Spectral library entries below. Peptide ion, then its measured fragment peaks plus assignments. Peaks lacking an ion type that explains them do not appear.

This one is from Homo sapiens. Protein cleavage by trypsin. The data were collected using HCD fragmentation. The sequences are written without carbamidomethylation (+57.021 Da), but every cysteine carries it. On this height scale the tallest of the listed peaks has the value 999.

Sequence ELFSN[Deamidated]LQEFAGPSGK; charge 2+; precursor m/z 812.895
```
102.055 | 56 <a(1)+>;
120.081 | 999 <immonium F>;
129.102 | 78 <y(1)-H2O+>;
130.086 | 56 <y(1)-NH3+>;
147.113 | 95 <y(1)+>;
204.134 | 138 <y(2)+>;
207.112 | 85 <internal FS-CO>;
215.139 | 897 <a(2)+>;
225.123 | 106 <b(2)-H2O+>;
230.113 | 79 <internal QE-CO>;
235.107 | 84 <internal FS>;
242.149 | 59 <internal LQ>;
243.134 | 461 <b(2)+>;
258.108 | 52 <internal QE>;
291.166 | 60 <y(3)+>;
316.151 | 38 <internal SN[Deamidated]L>;
332.124 | 135 <internal FSN[Deamidated]-H2O>;
350.134 | 214 <internal FSN[Deamidated]>;
370.208 | 53 <y(4)-H2O+>;
372.191 | 142 <b(3)-H2O+>;
388.218 | 461 <y(4)+>;
390.202 | 57 <b(3)+>;
427.229 | 78 <y(5)-H2O+>;
445.240 | 739 <y(5)+>;
516.277 | 427 <y(6)+>;
574.251 | 67 <b(5)-H2O+>;
592.260 | 38 <b(5)+>;
663.345 | 318 <y(7)+>;
774.379 | 62 <y(8)-H2O+>;
792.389 | 362 <y(8)+>;
902.437 | 67 <y(9)-H2O+>;
903.421 | 188 <y(9)-NH3+>;
920.448 | 243 <y(9)+>;
1033.532 | 208 <y(10)+>;
1148.556 | 160 <y(11)+>;
1235.589 | 233 <y(12)+>;
1382.656 | 101 <y(13)+>
```
ID confidence: very high